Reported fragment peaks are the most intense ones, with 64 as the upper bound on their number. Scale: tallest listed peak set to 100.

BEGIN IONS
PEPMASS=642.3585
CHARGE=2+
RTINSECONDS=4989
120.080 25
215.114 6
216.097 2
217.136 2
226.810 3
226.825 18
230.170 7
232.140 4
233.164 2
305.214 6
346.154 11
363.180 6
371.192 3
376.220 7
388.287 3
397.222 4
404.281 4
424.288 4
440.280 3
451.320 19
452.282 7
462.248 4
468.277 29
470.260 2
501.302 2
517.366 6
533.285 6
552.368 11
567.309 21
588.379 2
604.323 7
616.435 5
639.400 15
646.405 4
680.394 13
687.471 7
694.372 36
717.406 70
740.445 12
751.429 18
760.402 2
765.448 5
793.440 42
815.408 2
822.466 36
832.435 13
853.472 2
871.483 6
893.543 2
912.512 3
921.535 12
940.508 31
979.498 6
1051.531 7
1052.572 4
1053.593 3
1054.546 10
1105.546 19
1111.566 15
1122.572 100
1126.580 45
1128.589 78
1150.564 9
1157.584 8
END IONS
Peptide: [TMTpro]-FDLAAVMGR (confidence 0.99)
Molecular formula: C51[13C]7H95N13[15N]2O15S
Calculated mass: 1282.7028 Da
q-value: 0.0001
Order not fixed by the main ion series: G8-R9
Assigned peaks:
717.406 → y7
822.466 → b5
120.080 → imm F
567.309 → b2
751.429 → b4
680.394 → b3
832.435 → y8
921.535 → b6
346.154 → y3-NH3
604.323 → y6
452.282 → b1
533.285 → y5
363.180 → y3
305.214 → tag ion
215.114 → y2-NH3
424.288 → a1
462.248 → y4
1052.572 → b7
232.140 → y2
371.192 → int. DLAA
815.408 → y8-NH3
893.543 → a6
Likely interfering peptide: [TMTpro]-YPEVFIMTSTK[TMTpro] [z=3] - y1 451.320, y2 552.368, y3 639.400, b3 694.372, y4 740.445, b4 793.440, y5 871.483, b5 940.508, b6 1053.593

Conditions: The enzyme used for digestion was trypsin. These spectra were measured on Orbitrap Fusion Lumos.